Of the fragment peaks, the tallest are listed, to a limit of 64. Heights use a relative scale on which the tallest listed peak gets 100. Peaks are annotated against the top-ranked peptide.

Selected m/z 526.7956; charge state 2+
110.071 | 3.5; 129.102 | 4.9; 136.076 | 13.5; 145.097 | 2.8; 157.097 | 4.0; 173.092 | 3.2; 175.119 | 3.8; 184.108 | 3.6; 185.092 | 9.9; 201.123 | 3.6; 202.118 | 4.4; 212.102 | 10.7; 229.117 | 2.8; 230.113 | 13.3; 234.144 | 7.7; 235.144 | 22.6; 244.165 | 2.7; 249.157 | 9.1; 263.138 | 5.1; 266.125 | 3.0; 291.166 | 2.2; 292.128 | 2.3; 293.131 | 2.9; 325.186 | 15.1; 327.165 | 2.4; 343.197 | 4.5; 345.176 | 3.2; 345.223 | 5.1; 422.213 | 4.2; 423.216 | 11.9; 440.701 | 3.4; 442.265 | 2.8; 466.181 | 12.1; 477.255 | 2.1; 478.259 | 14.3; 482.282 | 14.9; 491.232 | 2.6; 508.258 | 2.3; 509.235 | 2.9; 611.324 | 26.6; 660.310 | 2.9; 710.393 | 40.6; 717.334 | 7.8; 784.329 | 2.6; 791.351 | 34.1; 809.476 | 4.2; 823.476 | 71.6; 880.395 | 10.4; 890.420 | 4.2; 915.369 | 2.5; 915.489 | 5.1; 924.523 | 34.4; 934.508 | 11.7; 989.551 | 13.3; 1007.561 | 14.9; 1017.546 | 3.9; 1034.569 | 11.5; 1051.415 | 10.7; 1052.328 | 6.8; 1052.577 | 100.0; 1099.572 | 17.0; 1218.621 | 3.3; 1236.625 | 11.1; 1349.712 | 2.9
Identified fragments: 175.119 (y1); 345.223 (y3); 482.282 (y4); 611.324 (y5); 710.393 (y6); 823.476 (y7); 924.523 (y8); 230.113 (b2); 343.197 (b3); 442.265 (b4); 212.102 (b2-H2O); 325.186 (b3-H2O); 202.118 (a2); 1052.577 (prec); 110.071 (imm H)
Hits: {"[Carbamidomethyl]-ATLVEHGIR": "70%", "something else": "30%"}
Measured neutral mass: 1051.577 Da

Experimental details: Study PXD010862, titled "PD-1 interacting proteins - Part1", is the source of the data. Sample origin: Mus musculus. Sample conditions: material: CD4+ effector T cells; extract: Strep-Tactin affinity purification of PD-1 complexes. Enzyme: trypsin. The experiment used Orbitrap Fusion Lumos as its mass spectrometer. Where isotope peaks gave a fragment's charge, it was converted to its singly charged m/z.